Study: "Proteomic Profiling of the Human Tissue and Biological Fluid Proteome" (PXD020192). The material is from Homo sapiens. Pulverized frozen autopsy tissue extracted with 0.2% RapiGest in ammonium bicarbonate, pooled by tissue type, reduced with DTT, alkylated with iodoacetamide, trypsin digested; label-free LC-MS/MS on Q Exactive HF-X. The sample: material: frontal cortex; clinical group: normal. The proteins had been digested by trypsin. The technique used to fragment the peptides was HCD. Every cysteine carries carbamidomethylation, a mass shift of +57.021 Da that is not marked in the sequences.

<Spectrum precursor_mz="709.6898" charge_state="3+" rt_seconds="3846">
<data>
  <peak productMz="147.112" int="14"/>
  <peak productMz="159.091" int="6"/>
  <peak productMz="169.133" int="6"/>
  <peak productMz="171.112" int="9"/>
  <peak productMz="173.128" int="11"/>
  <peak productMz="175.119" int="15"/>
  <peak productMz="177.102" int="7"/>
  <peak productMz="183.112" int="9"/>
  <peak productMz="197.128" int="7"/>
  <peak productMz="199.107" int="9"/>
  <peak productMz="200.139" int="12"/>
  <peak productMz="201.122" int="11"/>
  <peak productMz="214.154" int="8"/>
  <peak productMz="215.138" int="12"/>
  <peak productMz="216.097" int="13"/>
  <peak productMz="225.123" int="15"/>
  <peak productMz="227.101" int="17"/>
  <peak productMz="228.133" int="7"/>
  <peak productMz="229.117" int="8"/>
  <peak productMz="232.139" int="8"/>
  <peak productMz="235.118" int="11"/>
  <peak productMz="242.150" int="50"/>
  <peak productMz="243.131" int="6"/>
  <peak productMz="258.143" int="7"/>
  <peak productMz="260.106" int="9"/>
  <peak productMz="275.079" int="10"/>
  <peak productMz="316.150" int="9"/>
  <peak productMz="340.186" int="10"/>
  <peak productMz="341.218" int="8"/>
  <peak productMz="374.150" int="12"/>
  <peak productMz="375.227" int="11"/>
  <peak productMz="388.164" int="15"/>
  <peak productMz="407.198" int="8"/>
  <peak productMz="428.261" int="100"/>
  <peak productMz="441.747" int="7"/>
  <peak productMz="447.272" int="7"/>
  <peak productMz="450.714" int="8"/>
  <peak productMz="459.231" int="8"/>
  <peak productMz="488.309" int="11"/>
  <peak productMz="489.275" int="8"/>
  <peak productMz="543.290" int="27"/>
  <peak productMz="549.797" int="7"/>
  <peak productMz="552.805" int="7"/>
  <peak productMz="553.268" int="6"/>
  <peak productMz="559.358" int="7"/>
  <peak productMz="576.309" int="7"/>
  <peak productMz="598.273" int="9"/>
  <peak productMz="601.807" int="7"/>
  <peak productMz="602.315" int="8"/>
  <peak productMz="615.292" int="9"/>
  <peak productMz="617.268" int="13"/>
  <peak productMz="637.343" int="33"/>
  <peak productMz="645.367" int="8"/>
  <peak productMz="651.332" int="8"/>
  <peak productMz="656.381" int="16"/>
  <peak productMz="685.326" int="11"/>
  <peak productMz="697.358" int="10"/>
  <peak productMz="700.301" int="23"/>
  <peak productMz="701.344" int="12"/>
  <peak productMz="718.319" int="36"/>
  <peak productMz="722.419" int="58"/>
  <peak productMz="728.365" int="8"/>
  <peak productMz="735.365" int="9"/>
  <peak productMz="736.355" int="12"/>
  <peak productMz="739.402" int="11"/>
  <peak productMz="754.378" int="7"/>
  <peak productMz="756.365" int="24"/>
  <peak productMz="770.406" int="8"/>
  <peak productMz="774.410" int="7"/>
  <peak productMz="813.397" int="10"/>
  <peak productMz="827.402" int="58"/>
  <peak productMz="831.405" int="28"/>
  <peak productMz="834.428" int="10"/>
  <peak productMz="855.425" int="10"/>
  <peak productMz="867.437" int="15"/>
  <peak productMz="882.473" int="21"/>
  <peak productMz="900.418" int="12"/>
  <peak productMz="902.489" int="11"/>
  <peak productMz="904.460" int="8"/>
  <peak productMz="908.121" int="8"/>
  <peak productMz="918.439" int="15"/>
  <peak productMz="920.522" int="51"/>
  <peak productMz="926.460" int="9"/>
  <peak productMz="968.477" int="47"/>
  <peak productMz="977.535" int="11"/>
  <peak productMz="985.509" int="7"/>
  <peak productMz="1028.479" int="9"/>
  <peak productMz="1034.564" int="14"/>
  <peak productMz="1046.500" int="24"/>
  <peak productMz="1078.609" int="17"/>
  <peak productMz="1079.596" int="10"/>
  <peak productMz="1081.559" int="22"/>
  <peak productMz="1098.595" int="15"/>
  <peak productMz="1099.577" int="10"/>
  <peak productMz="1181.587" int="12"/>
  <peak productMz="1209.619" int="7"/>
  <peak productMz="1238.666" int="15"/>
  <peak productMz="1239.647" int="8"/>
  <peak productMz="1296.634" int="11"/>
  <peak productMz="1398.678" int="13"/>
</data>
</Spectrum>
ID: no reliable match